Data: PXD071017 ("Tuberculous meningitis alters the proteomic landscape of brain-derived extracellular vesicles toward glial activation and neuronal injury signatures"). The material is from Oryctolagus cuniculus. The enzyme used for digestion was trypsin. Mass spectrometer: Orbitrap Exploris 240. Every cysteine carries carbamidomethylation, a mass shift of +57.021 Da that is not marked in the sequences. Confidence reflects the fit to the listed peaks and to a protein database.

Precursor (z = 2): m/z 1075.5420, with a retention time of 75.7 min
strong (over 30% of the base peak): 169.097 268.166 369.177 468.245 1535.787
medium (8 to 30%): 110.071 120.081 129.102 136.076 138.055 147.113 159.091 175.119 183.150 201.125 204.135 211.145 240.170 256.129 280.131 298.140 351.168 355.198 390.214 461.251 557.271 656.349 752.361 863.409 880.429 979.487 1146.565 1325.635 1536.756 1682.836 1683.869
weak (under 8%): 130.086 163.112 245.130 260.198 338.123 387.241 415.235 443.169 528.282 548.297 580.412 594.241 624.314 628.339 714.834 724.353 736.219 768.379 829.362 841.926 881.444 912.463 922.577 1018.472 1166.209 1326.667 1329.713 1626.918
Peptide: [Acetyl]-ASPAVFPLSCVVQQYAWGK
Probability: 0.99
Elemental formula: C100H148N24O27S
Matched intensity: 71%
Backbone bonds with an ion: 13 of 18
From protein: Mannose-6-phosphate isomerase (MPI, G1SUK4)
Position in protein: 93-111
Peaks accounted for: 147.113 = y1, 204.135 = y2, 390.214 = y3, 461.251 = y4, 624.314 = y5, 752.361 = y6, 880.429 = y7, 979.487 = y8, 1325.635 = y11, 1535.787 = y13, 768.379 = y13^2, 1682.836 = y14, 841.926 = y14^2, 298.140 = b3, 369.177 = b4, 468.245 = b5, 129.102 = y1-18, 130.086 = y1-17, 863.409 = y7-17, 280.131 = b3-18, 351.168 = b4-18, 169.097 = int PA, 183.150 = int PL-28, 201.125 = int LS, 211.145 = int PL, 245.130 = int FP, 256.129 = int SPA, 268.166 = int PAV, 355.198 = int SPAV, 415.235 = int PAVF, 557.271 = int PLSCV, 120.081 = F immonium, 136.076 = Y immonium, 159.091 = W immonium